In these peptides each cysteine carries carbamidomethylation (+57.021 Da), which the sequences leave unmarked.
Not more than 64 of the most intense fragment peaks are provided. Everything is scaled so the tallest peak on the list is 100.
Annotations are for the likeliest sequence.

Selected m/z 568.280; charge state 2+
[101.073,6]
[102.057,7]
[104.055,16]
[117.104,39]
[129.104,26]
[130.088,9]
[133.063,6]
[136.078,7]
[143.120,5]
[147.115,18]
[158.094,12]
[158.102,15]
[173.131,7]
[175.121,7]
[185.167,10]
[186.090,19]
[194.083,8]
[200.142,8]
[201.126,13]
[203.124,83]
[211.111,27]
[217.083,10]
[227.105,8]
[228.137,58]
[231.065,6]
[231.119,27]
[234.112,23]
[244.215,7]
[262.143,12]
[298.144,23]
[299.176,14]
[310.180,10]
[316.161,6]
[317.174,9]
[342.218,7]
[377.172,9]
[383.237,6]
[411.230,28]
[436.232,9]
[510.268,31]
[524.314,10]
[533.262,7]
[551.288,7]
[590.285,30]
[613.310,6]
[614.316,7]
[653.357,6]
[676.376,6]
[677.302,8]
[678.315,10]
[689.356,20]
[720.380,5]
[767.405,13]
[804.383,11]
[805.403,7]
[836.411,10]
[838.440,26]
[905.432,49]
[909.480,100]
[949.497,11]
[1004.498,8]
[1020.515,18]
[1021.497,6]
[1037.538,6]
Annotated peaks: a(2) (203.124), y(9) (905.432), y(6) (590.285), b(2) (231.119), y(1)-H2O (129.104), y(7) (689.356), y(1) (147.115), imm. M (104.055), y(2) (262.143), y(8) (804.383), y(3) (377.172), y(1)-NH3 (130.088), y(10) (1004.498), y(5) (533.262)
Sequence: MVTDVGGVDDK (0.99)
Modified residues: none
Formula: C46H78N12O19S
Monoisotopic mass: 1134.5227 Da
Bond coverage: 9 of 10

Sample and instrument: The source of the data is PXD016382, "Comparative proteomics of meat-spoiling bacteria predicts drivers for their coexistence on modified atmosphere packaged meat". Recorded for this sample: material: bacterial cells; medium: meat simulation medium; time: exponential growth phase. Peptides were produced with trypsin as the protease. These are HCD spectra acquired on Q Exactive HF-X.